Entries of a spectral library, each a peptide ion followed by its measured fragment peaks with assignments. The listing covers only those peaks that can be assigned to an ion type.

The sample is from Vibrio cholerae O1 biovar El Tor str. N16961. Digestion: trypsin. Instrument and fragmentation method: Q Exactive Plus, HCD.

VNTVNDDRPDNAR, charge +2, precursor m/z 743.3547
BEGIN PEAKS
112.09 : 3 Imm-R-NH3
175.12 : 34 y(1)+
186.12 : 2 a(2)+
197.09 : 2 b(2)-NH3+
214.12 : 19 b(2)+
216.10 : 5 internal NT
246.16 : 8 y(2)+
297.15 : 17 b(3)-H2O+
315.16 : 27 b(3)+
343.17 : 6 y(3)-NH3+
360.20 : 100 y(3)+
364.69 : 52 y(6)++
396.22 : 9 b(4)-H2O+
414.23 : 5 b(4)+
422.20 : 57 y(7)++
458.19 : 2 y(4)-NH3+
554.26 : 2 y(5)-H2O+
555.26 : 2 y(5)-NH3+
572.28 : 39 y(5)+
586.27 : 2 y(10)++
625.29 : 2 b(6)-H2O+
636.80 : 6 y(11)++
643.30 : 7 b(6)+
685.30 : 2 y(12)-NH3++
693.82 : 6 y(12)++
710.37 : 5 y(6)-H2O+
711.35 : 7 y(6)-NH3+
728.38 : 31 y(6)+
734.35 : 19 precursor-H2O++
734.84 : 44 precursor-NH3++
758.33 : 12 b(7)+
826.38 : 9 y(7)-NH3+
843.40 : 13 y(7)+
886.43 : 2 a(8)+
897.41 : 2 b(8)-NH3+
914.43 : 18 b(8)+
941.40 : 8 y(8)-NH3+
1055.45 : 31 y(9)-NH3+
1072.47 : 4 y(9)+
1109.48 : 5 b(10)-NH3+
1126.51 : 73 b(10)+
1154.52 : 13 y(10)-NH3+
1255.56 : 10 y(11)-NH3+
1283.59 : 6 a(12)+
1311.60 : 12 b(12)+
END PEAKS
Assignment confidence: 99%

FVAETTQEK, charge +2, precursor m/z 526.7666
BEGIN PEAKS
102.05 : 3 Imm-E
120.08 : 87 Imm-F
129.10 : 9 y(1)-H2O+
130.09 : 4 y(1)-NH3+
143.12 : 2 internal VA-CO
147.11 : 7 y(1)+
171.11 : 1 internal VA
173.09 : 2 internal AE-CO
201.09 : 3 internal AE
219.15 : 87 a(2)+
230.11 : 2 internal TQ
247.14 : 22 b(2)+
258.11 : 2 internal QE
258.14 : 3 y(2)-H2O+
276.15 : 4 y(2)+
302.13 : 3 internal AET
318.18 : 3 b(3)+
331.16 : 2 internal TTQ
359.15 : 2 internal TQE
386.20 : 2 y(3)-H2O+
387.19 : 4 y(3)-NH3+
404.21 : 5 y(3)+
460.20 : 2 internal ETTQ
505.26 : 10 y(4)+
588.30 : 2 y(5)-H2O+
606.31 : 19 y(5)+
717.34 : 3 y(6)-H2O+
735.35 : 15 y(6)+
788.38 : 5 y(7)-H2O+
789.36 : 4 y(7)-NH3+
806.39 : 100 y(7)+
905.45 : 9 y(8)+
END PEAKS
Assignment confidence: 99%

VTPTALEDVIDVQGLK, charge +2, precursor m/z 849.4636
BEGIN PEAKS
101.07 : 11 Imm-Q
129.10 : 26 y(1)-H2O+
130.09 : 14 y(1)-NH3+
147.11 : 33 y(1)+
173.13 : 40 a(2)+
201.12 : 33 b(2)+
252.13 : 65 internal PTA-H2O
270.14 : 76 internal PTA
285.16 : 10 internal VQG
299.17 : 24 internal QGL
317.22 : 29 y(3)+
371.19 : 9 internal TPTA
383.23 : 38 internal PTAL
428.25 : 12 y(4)-NH3+
445.28 : 35 y(4)+
452.25 : 24 b(5)-H2O+
512.27 : 26 internal PTALE
544.34 : 53 y(5)+
565.33 : 10 b(6)-H2O+
627.29 : 29 internal PTALED
659.37 : 56 y(6)+
740.40 : 14 y(14)-H2O++
749.41 : 100 y(14)++
772.45 : 69 y(7)+
871.52 : 35 y(8)+
986.55 : 78 y(9)+
1097.58 : 12 y(10)-H2O+
1115.59 : 96 y(10)+
1228.67 : 63 y(11)+
1299.71 : 52 y(12)+
1400.76 : 21 y(13)+
1410.75 : 9 a(14)+
1438.73 : 48 b(14)+
1497.80 : 21 y(14)+
END PEAKS
Assignment confidence: 90%

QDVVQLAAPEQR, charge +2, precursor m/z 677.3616
BEGIN PEAKS
101.07 : 18 a(1)+
175.12 : 22 y(1)+
226.08 : 20 b(2)-H2O+
244.09 : 39 b(2)+
303.18 : 20 y(2)+
325.15 : 17 b(3)-H2O+
343.16 : 62 b(3)+
424.22 : 11 b(4)-H2O+
425.20 : 17 b(4)-NH3+
442.23 : 14 b(4)+
512.25 : 11 y(4)-NH3+
529.27 : 65 y(4)+
553.27 : 12 b(5)-NH3+
600.31 : 56 y(5)+
668.35 : 16 precursor-H2O++
671.35 : 100 y(6)+
784.43 : 71 y(7)+
895.46 : 21 y(8)-NH3+
912.49 : 82 y(8)+
1011.56 : 54 y(9)+
END PEAKS
Assignment confidence: 99%